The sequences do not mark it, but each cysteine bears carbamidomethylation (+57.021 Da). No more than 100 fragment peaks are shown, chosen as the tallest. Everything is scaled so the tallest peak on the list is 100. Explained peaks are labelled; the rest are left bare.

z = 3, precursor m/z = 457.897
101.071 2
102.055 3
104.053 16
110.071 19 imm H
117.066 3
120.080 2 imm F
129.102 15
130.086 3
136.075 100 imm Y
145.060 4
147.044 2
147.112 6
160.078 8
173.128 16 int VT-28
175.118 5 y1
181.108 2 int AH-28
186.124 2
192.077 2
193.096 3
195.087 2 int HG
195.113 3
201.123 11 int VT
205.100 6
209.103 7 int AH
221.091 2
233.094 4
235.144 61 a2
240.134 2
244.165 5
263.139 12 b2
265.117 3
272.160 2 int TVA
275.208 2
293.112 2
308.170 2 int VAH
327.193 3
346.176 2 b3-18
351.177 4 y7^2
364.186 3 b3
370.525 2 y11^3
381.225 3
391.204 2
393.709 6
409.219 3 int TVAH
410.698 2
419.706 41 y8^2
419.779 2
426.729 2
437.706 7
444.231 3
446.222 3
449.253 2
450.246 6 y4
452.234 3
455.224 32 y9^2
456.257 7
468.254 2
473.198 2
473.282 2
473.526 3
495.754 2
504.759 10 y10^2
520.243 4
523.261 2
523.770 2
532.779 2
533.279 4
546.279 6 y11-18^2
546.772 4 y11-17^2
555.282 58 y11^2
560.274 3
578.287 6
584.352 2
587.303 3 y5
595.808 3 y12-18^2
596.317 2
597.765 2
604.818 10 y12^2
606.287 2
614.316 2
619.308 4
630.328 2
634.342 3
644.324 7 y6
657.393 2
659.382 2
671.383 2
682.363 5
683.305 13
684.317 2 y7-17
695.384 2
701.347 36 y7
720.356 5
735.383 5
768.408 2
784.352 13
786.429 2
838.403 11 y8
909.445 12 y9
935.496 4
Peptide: YVTVAHGGHGAFR, probable, 90%
Chemical formula: C62H90N20O16
Monoisotopic mass: 1370.6844 Da
Explained intensity: 67%
Observed mass: 1370.669 Da

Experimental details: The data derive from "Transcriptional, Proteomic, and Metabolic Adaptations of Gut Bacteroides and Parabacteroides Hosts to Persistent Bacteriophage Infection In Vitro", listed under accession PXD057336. Pellets and lyophilized supernatants were lysed in SDS/TEAB, reduced with DTT, alkylated with IAA and trypsin-digested on S-Trap columns. 1D nanoLC-MS/MS ran on a 75 cm C18 column with a 140 min gradient on an Orbitrap Exploris 480, top-15 DDA. The digestion used trypsin. Note that the data were acquired on Orbitrap Exploris 480 with HCD fragmentation.